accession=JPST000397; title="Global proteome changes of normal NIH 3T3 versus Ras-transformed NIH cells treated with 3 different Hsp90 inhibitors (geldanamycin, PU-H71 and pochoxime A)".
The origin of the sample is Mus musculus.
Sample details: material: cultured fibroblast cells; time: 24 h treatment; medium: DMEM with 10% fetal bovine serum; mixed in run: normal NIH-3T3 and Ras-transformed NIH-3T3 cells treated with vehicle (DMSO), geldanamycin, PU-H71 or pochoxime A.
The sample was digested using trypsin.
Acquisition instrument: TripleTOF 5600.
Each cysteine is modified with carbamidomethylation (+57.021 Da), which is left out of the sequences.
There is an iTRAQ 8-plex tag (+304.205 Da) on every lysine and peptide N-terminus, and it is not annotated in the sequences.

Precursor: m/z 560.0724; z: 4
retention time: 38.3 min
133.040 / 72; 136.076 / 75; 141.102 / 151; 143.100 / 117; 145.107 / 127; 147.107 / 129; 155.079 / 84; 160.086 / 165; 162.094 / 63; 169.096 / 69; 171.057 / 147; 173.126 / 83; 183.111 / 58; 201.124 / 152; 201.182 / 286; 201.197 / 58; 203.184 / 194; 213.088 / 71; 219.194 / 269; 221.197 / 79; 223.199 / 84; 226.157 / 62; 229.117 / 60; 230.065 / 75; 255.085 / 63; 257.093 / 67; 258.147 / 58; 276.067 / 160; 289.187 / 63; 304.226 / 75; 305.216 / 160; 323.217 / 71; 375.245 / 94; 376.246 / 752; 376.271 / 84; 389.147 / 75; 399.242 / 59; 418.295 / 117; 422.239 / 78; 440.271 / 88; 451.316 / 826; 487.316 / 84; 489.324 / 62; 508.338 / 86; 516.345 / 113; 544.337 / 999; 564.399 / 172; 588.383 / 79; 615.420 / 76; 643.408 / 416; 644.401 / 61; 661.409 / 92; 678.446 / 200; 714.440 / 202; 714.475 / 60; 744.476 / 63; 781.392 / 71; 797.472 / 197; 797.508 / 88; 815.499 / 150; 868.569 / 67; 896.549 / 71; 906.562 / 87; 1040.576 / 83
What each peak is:
- y1, 451.316
- y2, 564.399
- y3, 678.446
- y5, 906.562
- b1, 376.246
- b3, 544.337
- b4, 643.408
- b5, 714.440
- b6, 815.499
- y3-NH3, 661.409
- b6-H2O, 797.472
- b7-H2O, 896.549
- a3, 516.345
- internal PA-CO, 141.102
- internal PA, 169.096
- internal TV-CO, 173.126
- internal TV-H2O, 183.111
- internal TV, 201.124
- internal DL, 229.117
- internal ICD, 389.147
Rank 1: APAVATVGSICDLNLK
P(correct): 99%
Intensity explained: 54%
Cleavages seen: 9 of 15
Taxon: Mus musculus
Residues the ladder does not order: P2-A3, V7-C11, D12-L13